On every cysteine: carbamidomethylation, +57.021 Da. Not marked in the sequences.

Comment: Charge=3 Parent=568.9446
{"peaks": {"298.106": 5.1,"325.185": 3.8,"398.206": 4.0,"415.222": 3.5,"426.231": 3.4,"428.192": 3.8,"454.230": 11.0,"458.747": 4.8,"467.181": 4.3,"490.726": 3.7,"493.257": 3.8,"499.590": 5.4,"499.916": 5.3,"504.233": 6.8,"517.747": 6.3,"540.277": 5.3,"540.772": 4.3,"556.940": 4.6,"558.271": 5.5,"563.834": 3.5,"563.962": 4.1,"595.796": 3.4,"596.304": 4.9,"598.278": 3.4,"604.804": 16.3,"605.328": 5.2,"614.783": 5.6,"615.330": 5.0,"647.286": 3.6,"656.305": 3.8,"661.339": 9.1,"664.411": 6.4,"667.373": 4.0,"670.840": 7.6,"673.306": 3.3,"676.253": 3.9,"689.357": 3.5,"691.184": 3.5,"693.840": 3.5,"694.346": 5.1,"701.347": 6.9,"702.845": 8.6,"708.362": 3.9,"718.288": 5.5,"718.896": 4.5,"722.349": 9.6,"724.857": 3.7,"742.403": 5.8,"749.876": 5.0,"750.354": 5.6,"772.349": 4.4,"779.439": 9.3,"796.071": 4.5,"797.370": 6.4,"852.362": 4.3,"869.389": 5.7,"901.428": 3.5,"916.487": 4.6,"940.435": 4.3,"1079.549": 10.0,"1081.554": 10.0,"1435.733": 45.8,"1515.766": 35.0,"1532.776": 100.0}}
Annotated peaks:
664.41	y(5)
779.44	y(6) +D
916.49	y(7) +H
458.75	y(7)²⁺
1079.55	y(8) +Y
540.28	y(8)²⁺
604.80	y(9)²⁺ +E
661.34	y(10)²⁺ +L
1435.73	y(11) +N
1532.78	y(12) +P
595.80	y(9)-H2O²⁺
1515.77	y(12)-NH3
325.19	internal PNL
454.23	internal PNLE
Ranked matches:
- GDPNLEYHDKIFEK (firm, 99%)
Molecular formula: C77H113N19O25; Calculated monoisotopic mass: 1703.8155 Da; Precursor mass error: -2.1 ppm; Intensity explained: 52%; Bond coverage: 8 of 13; Neutral mass: 1703.812 Da

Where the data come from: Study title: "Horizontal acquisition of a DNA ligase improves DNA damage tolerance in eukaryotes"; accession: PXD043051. The sample under study is from Adineta vaga. Proteins were subjected to digestion with trypsin. The data come from timsTOF Pro.